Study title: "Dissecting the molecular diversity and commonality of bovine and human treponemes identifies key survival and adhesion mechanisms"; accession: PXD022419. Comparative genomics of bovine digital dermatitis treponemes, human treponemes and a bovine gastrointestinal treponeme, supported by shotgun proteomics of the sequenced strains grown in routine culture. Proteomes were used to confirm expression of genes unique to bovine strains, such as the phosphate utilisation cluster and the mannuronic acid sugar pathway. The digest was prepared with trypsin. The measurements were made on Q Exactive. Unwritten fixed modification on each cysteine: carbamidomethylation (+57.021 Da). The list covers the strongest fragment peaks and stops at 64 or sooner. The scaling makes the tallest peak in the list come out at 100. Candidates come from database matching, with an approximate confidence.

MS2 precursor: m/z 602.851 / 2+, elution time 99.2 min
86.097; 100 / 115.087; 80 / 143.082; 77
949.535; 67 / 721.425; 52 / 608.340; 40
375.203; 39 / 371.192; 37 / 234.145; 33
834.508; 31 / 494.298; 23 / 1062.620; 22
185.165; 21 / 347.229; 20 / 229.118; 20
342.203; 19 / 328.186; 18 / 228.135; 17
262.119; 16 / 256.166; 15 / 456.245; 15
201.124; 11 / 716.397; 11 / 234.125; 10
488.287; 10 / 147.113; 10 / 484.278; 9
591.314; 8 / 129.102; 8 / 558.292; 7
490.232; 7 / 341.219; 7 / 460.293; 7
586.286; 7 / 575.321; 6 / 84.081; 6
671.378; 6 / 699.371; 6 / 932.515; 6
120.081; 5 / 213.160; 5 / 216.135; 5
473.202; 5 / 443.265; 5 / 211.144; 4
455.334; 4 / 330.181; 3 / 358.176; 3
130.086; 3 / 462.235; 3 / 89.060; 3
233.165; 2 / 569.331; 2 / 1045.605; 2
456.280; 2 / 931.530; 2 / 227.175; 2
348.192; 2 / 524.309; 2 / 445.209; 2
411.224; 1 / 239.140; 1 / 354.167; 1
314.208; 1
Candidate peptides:
- [Carbamyl]-VIDLLNFISK, 75%
- another sequence or form, 25%
Neutral mass: 1203.687 Da
Peaks accounted for: 84.081 imm K-17 | 86.097 imm L/I | 115.087 a1 | 120.081 imm F | 129.102 y1-18 | 130.086 y1-17 | 143.082 b1 | 147.113 y1 | 201.124 internal IS | 216.135 y2-18 | 227.175 internal LL | 228.135 internal LN | 229.118 internal ID | 234.125 internal NF-28 | 234.145 y2 | 256.166 b2 | 262.119 internal NF | 330.181 internal FIS-18 | 341.219 internal LLN | 342.203 internal IDL | 347.229 y3 | 348.192 internal FIS | 371.192 b3 | 375.203 internal LNF | 456.245 internal DLLN | 456.280 a4 | 462.235 internal NFIS | 484.278 b4 | 488.287 internal LLNF | 494.298 y4 | 591.314 y5-17 | 608.340 y5 | 721.425 y6 | 834.508 y7 | 931.530 y8-18 | 932.515 y8-17 | 949.535 y8 | 1062.620 y9